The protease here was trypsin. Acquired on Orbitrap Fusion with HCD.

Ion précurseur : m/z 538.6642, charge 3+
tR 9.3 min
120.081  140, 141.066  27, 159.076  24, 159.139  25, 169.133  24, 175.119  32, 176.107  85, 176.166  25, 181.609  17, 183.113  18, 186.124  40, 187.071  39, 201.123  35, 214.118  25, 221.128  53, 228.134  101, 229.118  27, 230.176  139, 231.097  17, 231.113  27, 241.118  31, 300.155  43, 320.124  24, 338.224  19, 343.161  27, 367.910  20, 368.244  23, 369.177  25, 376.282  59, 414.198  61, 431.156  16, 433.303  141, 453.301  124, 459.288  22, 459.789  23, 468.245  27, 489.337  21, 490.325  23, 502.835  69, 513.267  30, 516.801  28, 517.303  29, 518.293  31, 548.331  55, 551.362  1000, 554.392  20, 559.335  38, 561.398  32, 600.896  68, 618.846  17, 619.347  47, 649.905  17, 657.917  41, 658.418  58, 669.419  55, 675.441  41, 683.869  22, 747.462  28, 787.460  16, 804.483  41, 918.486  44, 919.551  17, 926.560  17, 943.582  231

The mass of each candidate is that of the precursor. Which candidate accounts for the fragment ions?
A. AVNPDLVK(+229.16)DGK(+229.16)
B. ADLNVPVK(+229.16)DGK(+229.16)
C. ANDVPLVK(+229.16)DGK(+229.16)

Candidate B: ADLNVPVK(+229.16)DGK(+229.16). Matched b and y fragment ions: 5 for A, 12 for B and 5 for C.

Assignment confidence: near certain
Peak annotations: 551.362 = y6^2, 433.303 = y2, 453.301 = y4^2, 502.835 = y5^2, 600.896 = y7^2, 414.198 = b4, 376.282 = y1, 658.418 = y8^2 isotope, 548.331 = y3, 669.419 = PVK(+229.16)D internal, 300.155 = b3, 657.917 = y8^2, 187.071 = b2, 513.267 = b5, 159.076 = a2, 554.392 = PVK(+229.16) internal